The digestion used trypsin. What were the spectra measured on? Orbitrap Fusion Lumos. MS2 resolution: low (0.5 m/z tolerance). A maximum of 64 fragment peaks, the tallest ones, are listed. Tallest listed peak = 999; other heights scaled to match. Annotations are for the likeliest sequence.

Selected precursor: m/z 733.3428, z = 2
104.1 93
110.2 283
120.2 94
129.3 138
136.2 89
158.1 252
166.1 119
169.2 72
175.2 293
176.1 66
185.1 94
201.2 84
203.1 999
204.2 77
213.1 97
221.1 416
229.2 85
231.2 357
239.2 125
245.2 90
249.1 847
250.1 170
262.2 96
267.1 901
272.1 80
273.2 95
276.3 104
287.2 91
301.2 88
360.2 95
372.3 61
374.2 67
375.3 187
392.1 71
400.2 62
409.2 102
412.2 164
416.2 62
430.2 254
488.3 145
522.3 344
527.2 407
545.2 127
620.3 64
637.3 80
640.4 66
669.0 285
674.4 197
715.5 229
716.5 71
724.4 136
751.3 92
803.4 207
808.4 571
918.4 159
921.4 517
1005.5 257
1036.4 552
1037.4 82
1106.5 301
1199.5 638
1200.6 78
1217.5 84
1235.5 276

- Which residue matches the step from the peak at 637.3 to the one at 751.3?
  The step is 114.0; asparagine (N) has residue mass 114.0 and matches it.

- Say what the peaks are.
  H immonium (110.2); F immonium (120.2); Y immonium (136.2); y1-17 (158.1); y1 (175.2); a2 (239.2); y2-17 (245.2); b2-18 (249.1); y2 (262.2); b2 (267.1); y3-17 (392.1); y3 (409.2); b3-18 (412.2); b3 (430.2); y4 (522.3); b4-18 (527.2); b4 (545.2); y5-17 (620.3); y5 (637.3); b5-18 (640.4); y11^2 (669.0); precursor-18^2 (724.4); y6 (751.3); y7 (808.4); y8 (921.4); y9 (1036.4); y9 M+1 (1037.4); y10 (1199.5); y10 M+1 (1200.6)

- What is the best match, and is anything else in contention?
  EHYDLGNDLFSR, probability 0.90

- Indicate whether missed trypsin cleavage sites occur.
  Zero missed sites.

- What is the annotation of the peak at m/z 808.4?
  Ion y7 is the peak at m/z 808.4: the last 7 residues (GNDLFSR), charge 1+.

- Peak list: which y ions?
  y1, y2, y3, y4, y5, y6, y7, y8, y9, y10 and y11.

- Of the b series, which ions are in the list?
  b2, b3 and b4.